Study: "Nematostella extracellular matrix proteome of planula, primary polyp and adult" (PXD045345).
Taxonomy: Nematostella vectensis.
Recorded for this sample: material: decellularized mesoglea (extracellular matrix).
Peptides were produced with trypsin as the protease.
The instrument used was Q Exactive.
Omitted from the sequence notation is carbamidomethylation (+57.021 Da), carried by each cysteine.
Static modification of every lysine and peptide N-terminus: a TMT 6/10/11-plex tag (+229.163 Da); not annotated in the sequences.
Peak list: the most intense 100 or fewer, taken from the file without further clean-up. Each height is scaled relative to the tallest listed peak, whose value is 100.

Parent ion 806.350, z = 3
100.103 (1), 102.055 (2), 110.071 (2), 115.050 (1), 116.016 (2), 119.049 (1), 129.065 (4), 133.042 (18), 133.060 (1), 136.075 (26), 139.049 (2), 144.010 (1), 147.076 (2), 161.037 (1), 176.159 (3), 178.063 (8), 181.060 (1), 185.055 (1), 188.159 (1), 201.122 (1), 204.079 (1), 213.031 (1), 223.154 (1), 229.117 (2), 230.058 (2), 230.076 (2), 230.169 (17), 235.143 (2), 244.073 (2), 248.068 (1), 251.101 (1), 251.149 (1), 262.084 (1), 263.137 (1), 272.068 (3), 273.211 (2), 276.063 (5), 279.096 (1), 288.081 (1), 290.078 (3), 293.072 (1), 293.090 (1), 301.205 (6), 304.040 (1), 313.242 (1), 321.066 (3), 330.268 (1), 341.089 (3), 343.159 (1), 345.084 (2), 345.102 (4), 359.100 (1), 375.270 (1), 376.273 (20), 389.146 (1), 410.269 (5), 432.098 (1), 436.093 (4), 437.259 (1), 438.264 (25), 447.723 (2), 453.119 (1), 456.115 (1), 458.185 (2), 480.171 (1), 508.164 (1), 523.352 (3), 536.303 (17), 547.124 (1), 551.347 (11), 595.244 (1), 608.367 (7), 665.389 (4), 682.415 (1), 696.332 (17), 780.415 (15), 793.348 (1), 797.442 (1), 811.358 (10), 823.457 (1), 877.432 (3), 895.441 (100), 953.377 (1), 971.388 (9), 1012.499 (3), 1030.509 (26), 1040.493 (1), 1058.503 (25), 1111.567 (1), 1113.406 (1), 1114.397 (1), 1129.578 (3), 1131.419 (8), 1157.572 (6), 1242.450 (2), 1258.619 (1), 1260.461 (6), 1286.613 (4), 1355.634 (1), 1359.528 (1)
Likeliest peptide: AHIGGDDYVECCDCCK
Match probability: 0.99
PTMs: only the fixed ones
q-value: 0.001
Source protein: Anaphylatoxin-like domain-containing protein (NEMVEDRAFT_v1g202815, A7RVN3)
Protein positions: 79-94
Protein's organism: Nematostella vectensis
Observed mass: 2416.028 Da
Marked peaks:
| m/z | ion |
|---|---|
| 376.27 | y1 |
| 536.30 | y2 |
| 696.33 | y3 |
| 811.36 | y4 |
| 971.39 | y5 |
| 1131.42 | y6 |
| 1260.46 | y7 |
| 1359.53 | y8 |
| 301.21 | b1 |
| 438.26 | b2 |
| 551.35 | b3 |
| 608.37 | b4 |
| 665.39 | b5 |
| 780.42 | b6 |
| 895.44 | b7 |
| 1058.50 | b8 |
| 1157.57 | b9 |
| 1286.61 | b10 |
| 793.35 | y4-H2O |
| 953.38 | y5-H2O |
| 1113.41 | y6-H2O |
| 1242.45 | y7-H2O |
| 877.43 | b7-H2O |
| 1040.49 | b8-H2O |
| 273.21 | a1 |
| 410.27 | a2 |
| 523.35 | a3 |
| 1030.51 | a8 |
| 1129.58 | a9 |
| 1258.62 | a10 |
| 115.05 | int GG |
| 201.12 | int VE-CO |
| 223.15 | int HI-CO |
| 229.12 | int VE |
| 230.08 | int GGD |
| 235.14 | int YV-CO |
| 248.07 | int CD-CO |
| 251.10 | int DY-CO |
| 251.15 | int HI |
| 262.08 | int EC-CO |
| 263.14 | int YV |
| 272.07 | int EC-H2O |
| 276.06 | int CD |
| 279.10 | int DY |
| 288.08 | int GDD |
| 290.08 | int EC |
| 293.07 | int CC-CO |
| 321.07 | int CC |
| 343.16 | int IGGD |
| 345.10 | int GGDD |
| 389.15 | int VEC |
| 436.09 | int CCD |
| 102.06 | immonium E |
| 110.07 | immonium H |
| 133.04 | immonium C(cam) |
| 136.08 | immonium Y |
| 230.17 | intact tag |